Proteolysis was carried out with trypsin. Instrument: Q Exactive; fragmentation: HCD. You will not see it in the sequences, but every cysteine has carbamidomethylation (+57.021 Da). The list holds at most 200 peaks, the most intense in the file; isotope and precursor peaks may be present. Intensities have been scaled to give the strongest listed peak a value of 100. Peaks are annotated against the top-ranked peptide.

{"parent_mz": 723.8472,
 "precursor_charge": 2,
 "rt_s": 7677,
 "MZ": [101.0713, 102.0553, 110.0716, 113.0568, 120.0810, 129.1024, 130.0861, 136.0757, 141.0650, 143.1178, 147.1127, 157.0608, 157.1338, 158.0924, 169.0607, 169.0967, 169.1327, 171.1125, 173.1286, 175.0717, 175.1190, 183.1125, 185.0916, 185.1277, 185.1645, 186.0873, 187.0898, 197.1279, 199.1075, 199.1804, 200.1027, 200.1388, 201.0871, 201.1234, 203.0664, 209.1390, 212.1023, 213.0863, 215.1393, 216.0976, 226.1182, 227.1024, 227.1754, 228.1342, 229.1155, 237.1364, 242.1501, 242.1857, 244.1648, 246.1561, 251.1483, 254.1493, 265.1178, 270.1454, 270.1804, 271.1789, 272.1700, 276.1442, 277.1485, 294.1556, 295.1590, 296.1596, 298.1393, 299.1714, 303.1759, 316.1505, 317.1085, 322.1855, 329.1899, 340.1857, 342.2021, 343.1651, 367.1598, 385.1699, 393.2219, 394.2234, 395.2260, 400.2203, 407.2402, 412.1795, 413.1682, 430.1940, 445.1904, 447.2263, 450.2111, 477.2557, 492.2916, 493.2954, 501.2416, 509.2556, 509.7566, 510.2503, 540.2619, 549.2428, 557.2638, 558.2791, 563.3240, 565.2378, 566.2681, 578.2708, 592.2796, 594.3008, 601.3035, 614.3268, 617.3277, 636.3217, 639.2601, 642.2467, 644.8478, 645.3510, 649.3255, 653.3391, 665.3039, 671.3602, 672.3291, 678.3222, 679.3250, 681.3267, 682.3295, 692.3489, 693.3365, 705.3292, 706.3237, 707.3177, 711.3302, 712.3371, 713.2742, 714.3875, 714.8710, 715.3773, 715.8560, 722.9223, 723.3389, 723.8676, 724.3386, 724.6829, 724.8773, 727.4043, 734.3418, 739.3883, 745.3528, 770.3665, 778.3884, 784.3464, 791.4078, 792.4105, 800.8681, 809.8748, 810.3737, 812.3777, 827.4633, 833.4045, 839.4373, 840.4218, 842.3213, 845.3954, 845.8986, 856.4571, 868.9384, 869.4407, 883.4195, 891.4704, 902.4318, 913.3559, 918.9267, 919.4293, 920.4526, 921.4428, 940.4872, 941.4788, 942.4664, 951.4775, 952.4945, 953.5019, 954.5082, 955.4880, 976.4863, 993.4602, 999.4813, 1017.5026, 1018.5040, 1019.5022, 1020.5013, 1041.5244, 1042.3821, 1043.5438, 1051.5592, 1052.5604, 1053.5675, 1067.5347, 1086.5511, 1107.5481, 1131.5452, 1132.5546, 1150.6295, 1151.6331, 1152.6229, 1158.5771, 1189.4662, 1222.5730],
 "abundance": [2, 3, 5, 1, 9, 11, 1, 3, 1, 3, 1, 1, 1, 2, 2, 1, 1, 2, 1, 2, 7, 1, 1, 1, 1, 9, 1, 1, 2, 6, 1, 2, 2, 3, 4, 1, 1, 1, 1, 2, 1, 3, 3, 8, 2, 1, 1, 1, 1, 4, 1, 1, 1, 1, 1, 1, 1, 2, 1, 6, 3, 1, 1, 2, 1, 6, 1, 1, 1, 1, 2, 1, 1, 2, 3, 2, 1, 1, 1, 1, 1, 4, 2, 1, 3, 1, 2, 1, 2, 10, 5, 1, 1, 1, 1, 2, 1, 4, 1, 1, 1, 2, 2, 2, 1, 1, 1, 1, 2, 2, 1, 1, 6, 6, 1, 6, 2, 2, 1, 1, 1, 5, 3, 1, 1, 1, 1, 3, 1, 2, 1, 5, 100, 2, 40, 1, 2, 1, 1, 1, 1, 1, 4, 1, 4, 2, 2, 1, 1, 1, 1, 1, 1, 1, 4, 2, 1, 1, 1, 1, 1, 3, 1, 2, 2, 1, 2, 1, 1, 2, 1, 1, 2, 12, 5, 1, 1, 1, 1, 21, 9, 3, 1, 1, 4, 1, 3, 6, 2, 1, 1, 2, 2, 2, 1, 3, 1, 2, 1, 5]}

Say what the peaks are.
175.1190 (y1); 450.2111 (y3); 565.2378 (y4); 678.3222 (y5); 791.4078 (y6); 920.4526 (y7); 1017.5026 (y8); 509.2556 (y8(2+)); 1131.5452 (y9); 203.0664 (b2); 316.1505 (b3); 430.1940 (b4); 158.0924 (y1-17); 501.2416 (y4-64); 614.3268 (y5-64); 727.4043 (y6-64); 856.4571 (y7-64); 902.4318 (y7-18); 953.5019 (y8-64); 477.2557 (y8-64(2+)); 298.1393 (b3-18); 412.1795 (b4-18); 413.1682 (b4-17); 639.2601 (b6-17); 175.0717 (a2); 340.1857 (PEL internal); 342.2021 (LLD internal); 101.0713 (Q immonium); 102.0553 (E immonium); 509.7566 (y8(2+) isotope); 679.3250 (y5 isotope); 792.4105 (y6 isotope); 954.5082 (y8-64 isotope); 1018.5040 (y8 isotope); 1019.5022 (y8 2nd isotope); 1020.5013 (y8 3rd isotope); 1132.5546 (y9 isotope)

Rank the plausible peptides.
SDLNPELLDQM(ox)R (confident, 99%)

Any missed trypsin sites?
Missed cleavages: none.